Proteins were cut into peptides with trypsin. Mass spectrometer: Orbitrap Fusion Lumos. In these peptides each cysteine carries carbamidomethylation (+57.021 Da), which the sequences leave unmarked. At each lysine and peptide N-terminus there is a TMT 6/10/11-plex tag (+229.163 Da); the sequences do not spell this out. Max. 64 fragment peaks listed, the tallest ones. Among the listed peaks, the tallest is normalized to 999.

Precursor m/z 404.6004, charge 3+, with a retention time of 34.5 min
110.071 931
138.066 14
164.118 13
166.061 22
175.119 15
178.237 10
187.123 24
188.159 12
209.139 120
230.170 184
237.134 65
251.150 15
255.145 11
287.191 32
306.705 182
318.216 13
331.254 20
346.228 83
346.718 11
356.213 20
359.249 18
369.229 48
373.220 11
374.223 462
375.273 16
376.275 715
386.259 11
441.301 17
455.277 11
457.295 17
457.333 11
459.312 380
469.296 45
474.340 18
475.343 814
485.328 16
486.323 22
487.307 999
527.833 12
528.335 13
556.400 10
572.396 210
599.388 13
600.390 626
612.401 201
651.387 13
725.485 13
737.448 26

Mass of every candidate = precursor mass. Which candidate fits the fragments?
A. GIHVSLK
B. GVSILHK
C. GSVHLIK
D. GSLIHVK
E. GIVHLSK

D, i.e. GSLIHVK. Ion types: b and y; matched: 2 for A, 3 for B, 3 for C, 11 for D and 2 for E.

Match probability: 99%
Annotation: 487.31 b3, 110.07 H immonium, 475.34 y2, 376.28 y1, 600.39 b4, 374.22 b2, 459.31 a3, 572.40 a4, 612.40 y3, 230.17 tag ion, 306.71 y3++, 209.14 HV-CO internal, 346.23 a2, 237.13 HV internal, 369.23 b5++, 469.30 b3-H2O, 287.19 b1, 737.45 b5, 356.21 b2-H2O, 359.25 y1-NH3, 251.15 IH internal, 725.49 y4, 457.33 y2-H2O